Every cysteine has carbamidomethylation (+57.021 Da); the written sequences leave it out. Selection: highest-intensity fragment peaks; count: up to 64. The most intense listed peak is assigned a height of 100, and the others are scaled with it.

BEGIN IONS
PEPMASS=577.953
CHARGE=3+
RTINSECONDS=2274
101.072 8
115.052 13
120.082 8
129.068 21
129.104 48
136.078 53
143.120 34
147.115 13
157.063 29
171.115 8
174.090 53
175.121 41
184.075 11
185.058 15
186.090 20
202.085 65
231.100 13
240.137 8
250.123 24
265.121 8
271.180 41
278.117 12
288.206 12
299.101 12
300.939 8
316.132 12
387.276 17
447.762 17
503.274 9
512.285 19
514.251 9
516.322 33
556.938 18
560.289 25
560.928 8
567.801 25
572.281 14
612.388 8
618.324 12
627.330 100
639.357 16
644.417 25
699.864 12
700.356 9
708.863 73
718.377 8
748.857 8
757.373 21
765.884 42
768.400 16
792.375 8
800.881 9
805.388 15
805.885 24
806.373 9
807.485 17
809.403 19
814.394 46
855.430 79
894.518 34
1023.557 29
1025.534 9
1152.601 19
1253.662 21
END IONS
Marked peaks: {"175.121": "y1+", "288.206": "y2+", "387.276": "y3+", "516.322": "y4+", "644.417": "y5+", "807.485": "y6+", "894.518": "y7+", "447.762": "y7++", "1023.557": "y8+", "512.285": "y8++", "1152.601": "y9+", "1253.662": "y10+", "627.330": "y10++", "708.863": "y11++", "765.884": "y12++", "809.403": "y13++", "202.085": "b2+", "316.132": "b3+", "271.180": "y2-NH3+", "503.274": "y8-H2O++", "567.801": "y9-H2O++", "618.324": "y10-H2O++", "699.864": "y11-H2O++", "700.356": "y11-NH3++", "757.373": "y12-NH3++", "800.881": "y13-NH3++", "184.075": "b2-H2O+", "185.058": "b2-NH3+", "299.101": "b3-NH3+", "174.090": "a2+", "572.281": "prec-NH3+++", "231.100": "int(TE)", "250.123": "int(NY-CO)", "265.121": "int(YT)", "278.117": "int(NY)", "136.078": "Y immonium"}
Best candidate: NSNYTEESYKEVIR
Est. probability: 99%
PTMs: none | Calculated monoisotopic mass: 1730.8111 Da | Cleavages seen: 13 of 13

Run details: Experimental condition: material: bacterial cells; medium: meat simulation medium; time: exponential growth phase. The digestion used trypsin. Fragmentation was carried out by HCD, with Q Exactive HF-X as the instrument.